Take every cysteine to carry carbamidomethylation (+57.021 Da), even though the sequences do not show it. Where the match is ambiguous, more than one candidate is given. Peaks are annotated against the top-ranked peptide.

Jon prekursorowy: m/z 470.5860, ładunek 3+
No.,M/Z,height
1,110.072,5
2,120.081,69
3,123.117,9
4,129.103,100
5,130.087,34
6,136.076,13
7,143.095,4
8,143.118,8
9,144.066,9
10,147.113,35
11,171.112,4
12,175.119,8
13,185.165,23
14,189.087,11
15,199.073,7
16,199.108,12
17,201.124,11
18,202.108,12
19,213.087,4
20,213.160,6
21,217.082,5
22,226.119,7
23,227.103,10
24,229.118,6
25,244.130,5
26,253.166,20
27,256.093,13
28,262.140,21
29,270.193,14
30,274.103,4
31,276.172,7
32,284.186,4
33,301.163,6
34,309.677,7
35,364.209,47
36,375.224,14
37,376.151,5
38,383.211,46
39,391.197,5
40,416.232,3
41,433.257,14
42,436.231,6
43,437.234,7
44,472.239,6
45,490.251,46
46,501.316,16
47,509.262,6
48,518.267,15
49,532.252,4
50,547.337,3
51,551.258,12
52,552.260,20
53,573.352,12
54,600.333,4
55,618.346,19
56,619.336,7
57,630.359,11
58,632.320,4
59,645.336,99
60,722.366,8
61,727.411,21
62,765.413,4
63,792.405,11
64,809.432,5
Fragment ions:
147.113	y1 +K
262.140	y2 +D
375.224	y3 +L
490.251	y4 +D
618.346	y5 +K
309.677	y5++
765.413	y6 +F
383.211	y6++
270.193	b2 +IR
433.257	b3 +Y
645.336	b5 +PD
792.405	b6 +F
518.267	b8++ +KD
632.320	b10++ +LD
129.103	y1-H2O
130.087	y1-NH3
244.130	y2-H2O
472.239	y4-H2O
600.333	y5-H2O
301.163	y5-NH3++
253.166	b2-NH3
416.232	b3-NH3
509.262	b8-H2O++
201.124	internal-DL-CO
213.087	internal-PD
229.118	internal-DL
276.172	internal-FK
376.151	internal-YPD
391.197	internal-DFK
532.252	internal-RYPD
120.081	imm(F)
136.076	imm(Y)
Proposed sequence: IRYPDFKDLDK
P(correct): 0.99
Other contenders: none found
Mass error: +0.8 ppm
Intensity explained: 66%
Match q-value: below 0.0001
Source protein: peptidylprolyl isomerase (Esi_0176_0065, D8LGT5)
Location: 124-134
Stretches of unproven order: I1-R2, P4-D5

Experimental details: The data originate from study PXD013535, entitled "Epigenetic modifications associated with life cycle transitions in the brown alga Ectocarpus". Sample from Ectocarpus siliculosus. Sample details: strain: Ec32; material: histones from isolated nuclei; extract: acid-extracted histones, SDS-PAGE gel band, protease digest. Digested with trypsin. Fragmentation: HCD; instrument: Q Exactive HF-X.